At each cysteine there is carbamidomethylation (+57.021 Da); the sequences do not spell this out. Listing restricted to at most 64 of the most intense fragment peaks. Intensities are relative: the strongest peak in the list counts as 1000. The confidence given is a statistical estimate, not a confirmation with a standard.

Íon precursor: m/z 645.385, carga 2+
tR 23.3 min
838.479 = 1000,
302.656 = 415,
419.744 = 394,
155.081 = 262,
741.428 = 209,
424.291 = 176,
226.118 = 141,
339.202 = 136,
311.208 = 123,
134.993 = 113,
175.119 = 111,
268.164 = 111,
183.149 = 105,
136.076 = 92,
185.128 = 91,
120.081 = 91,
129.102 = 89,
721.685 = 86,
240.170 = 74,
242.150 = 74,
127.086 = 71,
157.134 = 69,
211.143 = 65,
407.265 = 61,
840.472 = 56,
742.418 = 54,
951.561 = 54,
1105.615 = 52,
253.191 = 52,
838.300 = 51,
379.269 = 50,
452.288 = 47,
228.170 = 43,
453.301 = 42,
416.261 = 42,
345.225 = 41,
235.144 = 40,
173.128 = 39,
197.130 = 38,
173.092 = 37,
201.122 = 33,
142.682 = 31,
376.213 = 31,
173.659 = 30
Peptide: LAGPLPPEVAGLR
Probability correct: 99%
Chemical formula: C59H100N16O16; Calculated monoisotopic mass: 1288.7503 Da; Explained intensity: 66%; Cleavages seen: 8 of 12; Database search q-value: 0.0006; Protein match: Cell wall hydroxyproline-rich glycoprotein (LOC100826330, I1HCN5); Residues: 284-296; Precursor neutral mass: 1288.755 Da
Peak assignments: 175.12 (y1 +R); 345.23 (y3 +GL); 416.26 (y4 +A); 741.43 (y7 +PEV); 838.48 (y8 +P); 419.74 (y8++); 951.56 (y9 +L); 185.13 (b2 +LA); 242.15 (b3 +G); 339.20 (b4 +P); 452.29 (b5 +L); 157.13 (a2); 311.21 (a4); 424.29 (a5); 127.09 (int(GP-CO)); 155.08 (int(GP)); 183.15 (int(PL-CO)); 211.14 (int(PL)); 226.12 (int(AGP)); 268.16 (int(GPL))

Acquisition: The sample originates from Brachypodium distachyon. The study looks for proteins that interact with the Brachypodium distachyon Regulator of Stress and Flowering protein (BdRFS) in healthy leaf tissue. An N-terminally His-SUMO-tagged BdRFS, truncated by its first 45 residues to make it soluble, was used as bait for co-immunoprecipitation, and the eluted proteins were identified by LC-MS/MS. Recorded for this sample: material: leaf; health: healthy; extract: co-immunoprecipitation eluate, in-gel trypsin digest. Cleavage enzyme: trypsin. Instrument = Q Exactive HF; fragmentation = HCD.